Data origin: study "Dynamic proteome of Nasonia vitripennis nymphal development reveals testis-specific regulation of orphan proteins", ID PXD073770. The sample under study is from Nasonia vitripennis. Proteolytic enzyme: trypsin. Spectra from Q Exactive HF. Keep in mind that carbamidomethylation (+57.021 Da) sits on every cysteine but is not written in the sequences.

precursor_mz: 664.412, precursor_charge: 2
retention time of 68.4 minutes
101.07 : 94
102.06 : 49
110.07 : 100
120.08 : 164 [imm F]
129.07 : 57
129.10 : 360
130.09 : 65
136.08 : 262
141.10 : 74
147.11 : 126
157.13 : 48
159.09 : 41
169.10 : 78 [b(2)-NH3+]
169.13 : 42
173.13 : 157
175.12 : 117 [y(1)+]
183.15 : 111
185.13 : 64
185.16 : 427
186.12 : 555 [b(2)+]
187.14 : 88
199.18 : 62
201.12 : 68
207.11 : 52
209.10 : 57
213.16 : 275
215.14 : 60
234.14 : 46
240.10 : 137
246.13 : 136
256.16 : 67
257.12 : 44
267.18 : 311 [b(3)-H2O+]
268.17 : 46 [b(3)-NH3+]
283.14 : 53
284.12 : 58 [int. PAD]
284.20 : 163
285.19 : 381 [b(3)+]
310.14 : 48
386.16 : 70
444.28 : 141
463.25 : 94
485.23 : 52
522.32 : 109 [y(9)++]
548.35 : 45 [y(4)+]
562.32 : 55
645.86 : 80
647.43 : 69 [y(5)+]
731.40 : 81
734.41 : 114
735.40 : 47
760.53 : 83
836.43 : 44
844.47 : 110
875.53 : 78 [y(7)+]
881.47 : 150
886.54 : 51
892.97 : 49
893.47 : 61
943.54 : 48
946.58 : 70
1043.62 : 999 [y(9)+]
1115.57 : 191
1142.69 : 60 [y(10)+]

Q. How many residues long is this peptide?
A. 12 residues long.

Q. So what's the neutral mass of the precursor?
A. First m/z − 1.00728, then × 2: 1326.809 Da.

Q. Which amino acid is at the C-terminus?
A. Arginine (R).

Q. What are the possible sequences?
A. GKVPADIVFIIR
Estimated probability: 90%

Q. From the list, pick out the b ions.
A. b2 and b3.

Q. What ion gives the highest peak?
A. That peak, m/z 1043.62, is y(9)+: the last 9 residues (PADIVFIIR), charge 1+.